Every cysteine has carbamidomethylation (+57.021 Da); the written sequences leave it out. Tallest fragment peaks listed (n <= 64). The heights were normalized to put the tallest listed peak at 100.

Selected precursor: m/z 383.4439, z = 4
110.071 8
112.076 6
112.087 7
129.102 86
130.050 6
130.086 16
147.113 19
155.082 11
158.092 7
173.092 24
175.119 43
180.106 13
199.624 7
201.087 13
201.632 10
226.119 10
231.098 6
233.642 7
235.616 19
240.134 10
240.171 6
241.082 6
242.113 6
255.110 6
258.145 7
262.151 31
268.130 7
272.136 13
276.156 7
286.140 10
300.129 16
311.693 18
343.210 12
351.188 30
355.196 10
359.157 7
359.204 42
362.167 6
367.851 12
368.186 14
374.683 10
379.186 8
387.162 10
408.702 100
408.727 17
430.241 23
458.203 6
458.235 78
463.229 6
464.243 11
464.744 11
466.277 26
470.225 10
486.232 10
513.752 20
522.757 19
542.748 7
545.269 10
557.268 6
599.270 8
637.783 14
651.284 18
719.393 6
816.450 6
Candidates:
  KKDDEVDRDAPSR	99%
Formula: C61H103N21O25
Calculated monoisotopic mass: 1529.7434 Da
Error: +2.0 ppm
Backbone bonds with an ion: 10 of 12
Source protein: Inositol 1,4,5-trisphosphate-gated calcium channel ITPR1 (ITPR1, Q14643)
Position in protein: 1894-1906
Observed mass: 1529.746 Da
Stretches of unproven order: none
Fragment annotation: 408.70 y7^2 | 129.10 b2^2 | 458.24 y8^2 | 175.12 y1 | 359.20 y3 | 262.15 y2 | 351.19 y6^2 | 430.24 y4 | 513.75 y9-H2O^2 | 235.62 b4-NH3^2 | 522.76 y9^2 | 637.78 y11^2 | 272.14 DR internal | 180.11 y3^2 | 486.23 VDRD internal | 355.20 b3-NH3 | 545.27 y5 | 387.16 DRD internal | 470.23 b4-NH3 | 379.19 prec-NH3^4 | 599.27 b5-NH3 | 112.09 imm. R-NH3 | 542.75 b9-NH3^2 | 359.16 KDD internal | 158.09 y1-NH3 | 240.17 b2-NH3 | 458.20 DRDA internal

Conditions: Source organism: Homo sapiens. Sample conditions: clinical group: histologically normal; time: adult; material: frontal cortex; extract: basic reversed-phase peptide fractionation; method: basic reversed-phase fractionation, LTQ Orbitrap Elite; fraction: 01. Cleaved with trypsin. How were the ions fragmented? By HCD.